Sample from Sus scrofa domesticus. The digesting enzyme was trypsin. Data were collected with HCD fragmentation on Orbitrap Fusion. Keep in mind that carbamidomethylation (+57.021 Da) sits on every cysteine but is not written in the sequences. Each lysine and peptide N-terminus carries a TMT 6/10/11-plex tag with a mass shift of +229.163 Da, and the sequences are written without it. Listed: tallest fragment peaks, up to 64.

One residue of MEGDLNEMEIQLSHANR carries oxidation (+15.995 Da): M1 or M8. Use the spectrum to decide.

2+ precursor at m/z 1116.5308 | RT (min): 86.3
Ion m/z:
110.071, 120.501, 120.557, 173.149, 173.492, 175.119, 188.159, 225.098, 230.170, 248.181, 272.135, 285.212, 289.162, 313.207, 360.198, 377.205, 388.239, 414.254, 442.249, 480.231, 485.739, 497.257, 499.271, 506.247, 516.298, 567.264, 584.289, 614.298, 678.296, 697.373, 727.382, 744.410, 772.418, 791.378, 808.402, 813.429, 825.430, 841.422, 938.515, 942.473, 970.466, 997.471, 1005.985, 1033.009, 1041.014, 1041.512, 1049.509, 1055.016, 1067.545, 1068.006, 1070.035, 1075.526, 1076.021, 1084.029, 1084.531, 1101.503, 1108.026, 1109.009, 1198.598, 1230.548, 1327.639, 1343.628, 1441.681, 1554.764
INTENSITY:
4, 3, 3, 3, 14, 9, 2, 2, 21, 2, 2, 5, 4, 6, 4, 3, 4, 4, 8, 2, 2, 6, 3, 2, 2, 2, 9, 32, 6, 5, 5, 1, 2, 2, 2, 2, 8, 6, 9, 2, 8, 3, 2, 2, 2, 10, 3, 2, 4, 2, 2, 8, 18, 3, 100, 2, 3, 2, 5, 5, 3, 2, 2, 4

The modification must be on M1, not on M8, to fit b4 at 678.296, y10 at 1198.598 and y13 at 1554.764. The site is M1, and the peptide is written M[+15.9949]EGDLNEMEIQLSHANR.

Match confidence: 0.99
Ion assignments: [(1084.531, "precursor-CH4SO 2+"), (614.298, "b4-CH4SO"), (230.170, "cleaved tag"), (938.515, "y8"), (175.119, "y1"), (584.289, "y5"), (442.249, "b2-CH4SO"), (825.430, "y7"), (970.466, "b7-CH4SO"), (497.257, "y4"), (678.296, "b4"), (841.422, "b6-CH4SO"), (1230.548, "b9-CH4SO"), (1198.598, "y10"), (697.373, "y6"), (727.382, "b5-CH4SO"), (360.198, "y3"), (110.071, "imm. H"), (1554.764, "y13"), (289.162, "y2"), (499.271, "b3-CH4SO"), (377.205, "b1"), (1327.639, "y11"), (1108.026, "precursor-NH3 2+"), (1101.503, "b8-CH4SO"), (506.247, "b2"), (1343.628, "b10-CH4SO"), (567.264, "y5-NH3"), (480.231, "y4-NH3"), (1441.681, "y12"), (808.402, "y7-NH3"), (272.135, "y2-NH3"), (791.378, "b5")]